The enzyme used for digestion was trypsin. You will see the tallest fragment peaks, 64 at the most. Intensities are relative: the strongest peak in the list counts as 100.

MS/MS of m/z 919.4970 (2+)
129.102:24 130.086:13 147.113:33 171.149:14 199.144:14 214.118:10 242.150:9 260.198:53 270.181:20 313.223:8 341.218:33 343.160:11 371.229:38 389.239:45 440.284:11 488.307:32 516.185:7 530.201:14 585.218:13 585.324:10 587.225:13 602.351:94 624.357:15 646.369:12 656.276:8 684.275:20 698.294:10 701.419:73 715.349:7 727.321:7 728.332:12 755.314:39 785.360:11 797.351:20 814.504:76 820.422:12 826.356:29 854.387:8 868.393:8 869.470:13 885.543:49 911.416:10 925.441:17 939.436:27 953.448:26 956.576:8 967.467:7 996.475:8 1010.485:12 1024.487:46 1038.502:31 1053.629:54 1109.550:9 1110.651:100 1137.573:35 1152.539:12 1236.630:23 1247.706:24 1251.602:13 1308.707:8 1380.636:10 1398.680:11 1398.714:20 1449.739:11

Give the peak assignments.
147.113 (y1+) | 260.198 (y2+) | 389.239 (y3+) | 488.307 (y4+) | 602.351 (y5+) | 701.419 (y6+) | 814.504 (y7+) | 885.543 (y8+) | 956.576 (y9+) | 1053.629 (y10+) | 1110.651 (y11+) | 1247.706 (y12+) | 624.357 (y12++) | 1398.714 (y13+) | 820.422 (y16++) | 199.144 (b2+) | 270.181 (b3+) | 341.218 (b4+) | 440.284 (b5+) | 728.332 (b7+) | 785.360 (b8+) | 953.448 (b10+) | 1024.487 (b11+) | 1137.573 (b12+) | 1236.630 (b13+) | 1449.739 (b15+) | 129.102 (y1-H2O+) | 130.086 (y1-NH3+) | 371.229 (y3-H2O+) | 585.324 (y5-NH3+) | 171.149 (a2+) | 313.223 (a4+) | 214.118 (internal-VN) | 242.150 (internal-VAA) | 343.160 (internal-NVE)

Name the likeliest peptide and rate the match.
VVAAVC[Trioxidation]HGPAALVNVELK (confidence 90%)

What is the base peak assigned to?
m/z 1110.651 is labelled y11+, which refers to the last 11 residues (GPAALVNVELK), charge 1+.